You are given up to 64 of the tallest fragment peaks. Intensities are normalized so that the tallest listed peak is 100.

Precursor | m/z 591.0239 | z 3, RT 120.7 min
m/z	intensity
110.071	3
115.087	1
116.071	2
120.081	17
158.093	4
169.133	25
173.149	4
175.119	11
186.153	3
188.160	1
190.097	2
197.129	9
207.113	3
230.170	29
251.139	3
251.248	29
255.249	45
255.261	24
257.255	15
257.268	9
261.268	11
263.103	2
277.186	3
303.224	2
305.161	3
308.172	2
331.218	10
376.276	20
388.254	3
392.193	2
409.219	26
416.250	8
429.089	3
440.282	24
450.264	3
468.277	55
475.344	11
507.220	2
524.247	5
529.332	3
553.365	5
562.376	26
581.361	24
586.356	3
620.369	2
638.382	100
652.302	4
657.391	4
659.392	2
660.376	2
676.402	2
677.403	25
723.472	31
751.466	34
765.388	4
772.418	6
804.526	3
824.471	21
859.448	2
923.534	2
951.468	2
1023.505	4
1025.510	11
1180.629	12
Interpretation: (+229.16)-THLGLPVFN(+0.98)SVK(+229.16)
Posterior probability: 0.99
Modified residues: a TMT 6/10/11-plex tag on the N-terminus, deamidation on N9 and a TMT 6/10/11-plex tag on K12
Formula: C77[13C]8H137N17[15N]2O21
Calculated mass: 1770.0446 Da
Error: +3.0 ppm
Matched intensity: 63%
Bond coverage: 11 of 11
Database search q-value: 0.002
From protein: Succinate--CoA ligase [ADP/GDP-forming] subunit alpha, mitochondrial (SUCLG1, A0A3Q2CYA6)
Location: 72-83
Species: Cyprinodon variegatus
Neutral mass: 1770.050 Da
Order taken from the database: none
Annotation:
m/z 376.28: y1
m/z 475.34: y2
m/z 562.38: y3
m/z 677.40: y4
m/z 824.47: y5
m/z 923.53: y6
m/z 331.22: b1
m/z 468.28: b2
m/z 581.36: b3
m/z 638.38: b4
m/z 751.47: b5
m/z 659.39: y4-18
m/z 660.38: y4-17
m/z 450.26: b2-18
m/z 620.37: b4-18
m/z 303.22: a1
m/z 440.28: a2
m/z 553.37: a3
m/z 723.47: a5
m/z 169.13: int. PV-28
m/z 197.13: int. PV
m/z 263.10: int. FN(+0.98)
m/z 308.17: int. HLG
m/z 110.07: Imm-H
m/z 120.08: Imm-F
m/z 230.17: intact tag

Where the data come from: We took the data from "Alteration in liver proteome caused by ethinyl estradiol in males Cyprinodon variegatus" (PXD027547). The biological material was derived from Cyprinodon variegatus. The sample: run type: fraction series; material: liver; sex: male; TMT mix: 5 ethinyl estradiol 100 ng/L pools and 5 solvent control (DMSO) pools; time: 7 days exposure. Proteins were cut into peptides with trypsin. Recorded on LTQ Orbitrap Elite.